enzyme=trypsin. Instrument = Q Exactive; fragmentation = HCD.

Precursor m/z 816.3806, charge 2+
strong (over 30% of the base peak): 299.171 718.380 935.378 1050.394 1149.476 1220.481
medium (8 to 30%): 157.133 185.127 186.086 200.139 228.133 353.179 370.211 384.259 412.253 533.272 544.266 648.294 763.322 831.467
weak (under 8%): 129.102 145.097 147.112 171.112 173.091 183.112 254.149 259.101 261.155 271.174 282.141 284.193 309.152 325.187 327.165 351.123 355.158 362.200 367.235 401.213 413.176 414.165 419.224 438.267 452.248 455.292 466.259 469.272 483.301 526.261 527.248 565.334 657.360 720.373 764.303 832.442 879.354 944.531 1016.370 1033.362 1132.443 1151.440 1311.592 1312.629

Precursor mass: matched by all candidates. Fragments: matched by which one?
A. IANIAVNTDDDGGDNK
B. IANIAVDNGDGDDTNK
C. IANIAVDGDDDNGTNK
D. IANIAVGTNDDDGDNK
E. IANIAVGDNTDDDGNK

Choice C, IANIAVDGDDDNGTNK.

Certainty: 0.99
Annotated peaks: y1-H2O (129.102), y1 (147.112), a2 (157.133), int AV (171.112), b2 (185.127), int AN (186.086), int NI-CO (200.139), int NI (228.133), y2 (261.155), a3 (271.174), b3-NH3 (282.141), b3 (299.171), y3 (362.200), a4 (384.259), y4-H2O (401.213), b4 (412.253), y4 (419.224), b5-NH3 (466.259), b5 (483.301), y5 (533.272), b6-NH3 (565.334), y6 (648.294), y7 (763.322), y9 (935.378), y10-NH3 (1033.362), y10 (1050.394), y11-NH3 (1132.443), y11 (1149.476), y12 (1220.481)